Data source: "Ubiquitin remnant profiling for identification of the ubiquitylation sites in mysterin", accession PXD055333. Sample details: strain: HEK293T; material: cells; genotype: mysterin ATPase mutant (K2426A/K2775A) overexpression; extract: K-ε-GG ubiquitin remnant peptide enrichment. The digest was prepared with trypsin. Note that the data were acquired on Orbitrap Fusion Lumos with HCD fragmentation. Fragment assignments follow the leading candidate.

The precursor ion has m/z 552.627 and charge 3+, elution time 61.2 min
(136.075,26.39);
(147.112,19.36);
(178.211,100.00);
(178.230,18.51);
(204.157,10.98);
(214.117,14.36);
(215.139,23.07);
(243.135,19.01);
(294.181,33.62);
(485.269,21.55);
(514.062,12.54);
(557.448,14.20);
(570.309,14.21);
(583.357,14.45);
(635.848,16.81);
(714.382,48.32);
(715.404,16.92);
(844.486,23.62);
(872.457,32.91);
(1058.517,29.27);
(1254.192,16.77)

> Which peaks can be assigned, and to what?
147.112 y1
294.181 y2
714.382 y6
872.457 y8
1058.517 y10
243.135 b2
485.269 b3
215.139 a2
136.075 Y immonium

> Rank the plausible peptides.
LEK[+114.0429]IGEGTYGTVFK
P(correct): 99%

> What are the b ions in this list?
b2 and b3.

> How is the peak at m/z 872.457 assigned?
The ion at m/z 872.457 is y8, corresponding to the last 8 residues (GTYGTVFK), charge 1+.

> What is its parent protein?
Cyclin-dependent kinase 5 (CDK5, Q00535), residues 7 to 20.

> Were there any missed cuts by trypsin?
Zero.